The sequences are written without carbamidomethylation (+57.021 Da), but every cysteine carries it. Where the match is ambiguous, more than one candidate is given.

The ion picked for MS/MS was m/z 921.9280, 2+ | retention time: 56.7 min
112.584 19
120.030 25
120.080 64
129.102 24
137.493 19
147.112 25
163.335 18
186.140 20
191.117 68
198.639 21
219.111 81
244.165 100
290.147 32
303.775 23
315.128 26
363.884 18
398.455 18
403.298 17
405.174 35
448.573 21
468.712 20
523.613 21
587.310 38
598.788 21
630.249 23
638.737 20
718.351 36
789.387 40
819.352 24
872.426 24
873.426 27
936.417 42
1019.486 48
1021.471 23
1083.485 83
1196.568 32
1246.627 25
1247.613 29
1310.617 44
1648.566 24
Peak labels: y1 = 147.112, y2 = 244.165, y5 = 587.310, y6 = 718.351, y7 = 789.387, y8 = 936.417, y8 2+ = 468.712, y9 = 1083.485, y10 = 1196.568, y10 2+ = 598.788, y11 = 1310.617, b2 = 219.111, b3 = 290.147, b4 = 405.174, y1-H2O = 129.102, y8-CH4SO = 872.426, y9-CH4SO = 1019.486, b6-NH3 = 630.249, a2 = 191.117, ADQ internal = 315.128, imm(F) = 120.080
Match: AFADQNLFM(ox)AMNTQPK (0.99)
Elemental formula: C80H123N21O25S2; Theoretical neutral mass: 1841.8440 Da; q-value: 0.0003

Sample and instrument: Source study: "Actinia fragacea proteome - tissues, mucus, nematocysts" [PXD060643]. Organism(s): Actinia fragacea. The proteins had been digested by trypsin. Instrument | Q Exactive HF.